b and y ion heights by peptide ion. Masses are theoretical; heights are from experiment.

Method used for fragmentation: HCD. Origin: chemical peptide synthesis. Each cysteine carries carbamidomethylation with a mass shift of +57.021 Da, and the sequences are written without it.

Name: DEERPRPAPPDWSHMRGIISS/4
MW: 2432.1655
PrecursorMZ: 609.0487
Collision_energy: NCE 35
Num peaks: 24
106.050 50 y1
193.082 62 y2
245.077 5 b2
392.191 12 b6²⁺
450.740 10 y8²⁺
476.236 17 b8²⁺
494.256 3 y9²⁺
524.762 2 b9²⁺
530.221 3 b4
557.594 3 b14³⁺
573.289 9 b10²⁺
630.802 100 b11²⁺
653.308 5 b16³⁺
672.315 24 b17³⁺
710.010 64 b18³⁺
723.842 7 b12²⁺
741.862 3 y13²⁺
747.704 40 b19³⁺
763.413 12 y7
767.358 21 b13²⁺
776.715 14 b20³⁺
777.380 14 y14²⁺
900.472 7 y8
987.504 2 y9

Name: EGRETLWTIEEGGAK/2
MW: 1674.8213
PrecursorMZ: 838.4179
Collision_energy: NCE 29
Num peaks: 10
147.113 50 y1
332.193 100 y4
461.235 100 y5
590.278 50 y6
773.897 100 y14²⁺
804.410 50 y8
872.426 100 b7
1086.558 50 b9
1215.600 50 b10
1344.643 50 b11

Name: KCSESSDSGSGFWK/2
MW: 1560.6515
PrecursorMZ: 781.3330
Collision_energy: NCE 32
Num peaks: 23
147.113 63 y1
289.133 46 b2
333.192 80 y2
376.165 11 b3
480.261 17 y3
505.208 14 b4
537.282 26 y4
592.240 8 b5
624.314 18 y5
681.336 25 y6
708.280 6 b13²⁺
717.286 8 y13²⁺
768.367 66 y7
794.299 29 b7
883.394 18 y8
970.427 34 y9
1057.458 57 y10
1082.406 25 b11
1186.501 34 y11
1229.474 58 b12
1273.533 100 y12
1415.553 25 b13
1433.564 80 y13

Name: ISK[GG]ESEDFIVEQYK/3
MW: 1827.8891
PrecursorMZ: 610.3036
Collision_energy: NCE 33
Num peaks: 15
147.113 15 y1
201.123 11 b2
310.176 19 y2
330.172 5 b5²⁺
438.235 12 y3
443.261 4 b3
452.206 4 b7²⁺
567.277 46 y4
572.304 5 b4
666.346 100 y5
779.430 35 y6
903.405 22 b7
926.498 10 y7
1041.525 8 y8
1050.474 24 b8

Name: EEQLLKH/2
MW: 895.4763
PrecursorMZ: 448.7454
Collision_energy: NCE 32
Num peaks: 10
156.077 100 y1
255.674 2 y4²⁺
259.092 5 b2
284.172 23 y2
319.703 3 y5²⁺
384.224 3 y6²⁺
387.151 9 b3
397.256 20 y3
510.340 17 y4
638.398 5 y5

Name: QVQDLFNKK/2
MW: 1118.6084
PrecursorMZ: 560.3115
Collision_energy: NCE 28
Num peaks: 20
147.113 26 y1
228.134 34 b2
275.208 17 y2
325.205 2 y5²⁺
356.193 6 b3
382.719 3 y6²⁺
389.251 26 y3
446.748 19 y7²⁺
471.220 6 b4
487.259 5 b8²⁺
496.282 13 y8²⁺
536.319 47 y4
584.304 4 b5
649.403 41 y5
731.372 2 b6
764.430 68 y6
845.415 3 b7
892.489 100 y7
973.510 6 b8
991.557 12 y8

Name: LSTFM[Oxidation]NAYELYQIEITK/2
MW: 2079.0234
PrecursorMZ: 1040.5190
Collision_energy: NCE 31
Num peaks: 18
147.113 10 y1
248.160 38 y2
361.245 22 y3
490.287 53 y4
596.275 4 b5
603.371 31 y5
710.318 4 b6
731.430 29 y6
781.355 18 b7
894.493 48 y7
1007.577 48 y8
1073.461 5 b9
1136.620 69 y9
1186.545 4 b10
1299.683 100 y10
1370.720 38 y11
1484.763 49 y12
1631.799 14 y13

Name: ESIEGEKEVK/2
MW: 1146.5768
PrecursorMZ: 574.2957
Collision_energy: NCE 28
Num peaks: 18
147.113 45 y1
217.082 25 b2
246.181 61 y2
330.166 10 b3
375.224 7 y3
409.716 16 y7²⁺
459.209 8 b4
466.258 46 y8²⁺
503.319 11 y4
509.774 43 y9²⁺
632.361 9 y5
689.383 86 y6
773.368 6 b7
818.425 100 y7
902.410 42 b8
931.509 36 y8
1001.479 21 b9
1018.542 10 y9

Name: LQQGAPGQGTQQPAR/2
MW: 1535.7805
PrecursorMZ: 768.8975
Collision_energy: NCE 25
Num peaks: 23
175.119 2 y1
242.150 17 b2
343.209 13 y3
370.208 15 b3
427.230 3 b4
471.267 4 y4
498.267 30 b5
520.268 13 y10²⁺
555.786 3 y11²⁺
599.326 2 y5
648.326 25 y13²⁺
700.374 2 y6
712.355 3 y14²⁺
757.395 10 y7
780.400 3 b8
885.454 2 y8
942.475 3 y9
1039.528 100 y10
1066.528 1 b11
1110.565 5 y11
1167.587 17 y12
1194.586 4 b12
1295.645 12 y13

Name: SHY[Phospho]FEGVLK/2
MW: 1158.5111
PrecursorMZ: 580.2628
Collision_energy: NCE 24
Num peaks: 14
147.113 42 y1
225.098 72 b2
260.197 37 y2
416.287 17 y4
468.128 19 b3
536.747 47 y8²⁺
545.329 3 y5
615.196 6 b4
692.398 20 y6
744.239 14 b5
801.260 11 b6
900.329 55 b7
935.427 100 y7
1013.413 41 b8

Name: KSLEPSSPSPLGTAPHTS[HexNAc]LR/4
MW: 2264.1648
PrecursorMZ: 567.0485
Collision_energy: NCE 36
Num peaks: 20
175.119 14 y1
216.134 4 b2
329.218 2 b3
451.577 11 y11³⁺
457.241 12 y6²⁺
458.261 53 b4
555.314 7 b5
571.794 11 y9²⁺
578.314 7 y3
628.336 4 y10²⁺
642.346 21 b6
676.862 19 y11²⁺
679.362 11 y4
729.378 100 b7
816.421 8 y5
913.463 76 b9
984.511 13 y7
1085.559 4 y8
1142.580 21 y9
1255.664 4 y10

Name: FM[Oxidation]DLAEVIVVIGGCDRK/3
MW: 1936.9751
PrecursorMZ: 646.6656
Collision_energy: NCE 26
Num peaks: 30
147.113 3 y1
295.111 15 b2
303.214 5 y2
346.661 2 y6²⁺
403.203 7 y7²⁺
410.138 10 b3
452.737 5 y8²⁺
502.271 5 y9²⁺
523.222 4 b4
558.813 3 y10²⁺
578.271 2 y4
594.259 2 b5
608.348 5 y11²⁺
635.293 7 y5
672.869 11 y12²⁺
692.314 33 y6
708.387 33 y13²⁺
723.302 3 b6
764.929 16 y14²⁺
805.398 21 y7
822.370 9 b7
822.443 100 y15²⁺
895.961 20 y16²⁺
904.467 14 y8
935.454 12 b8
1003.535 8 y9
1034.523 6 b9
1116.619 4 y10
1133.591 3 b10
1215.688 1 y11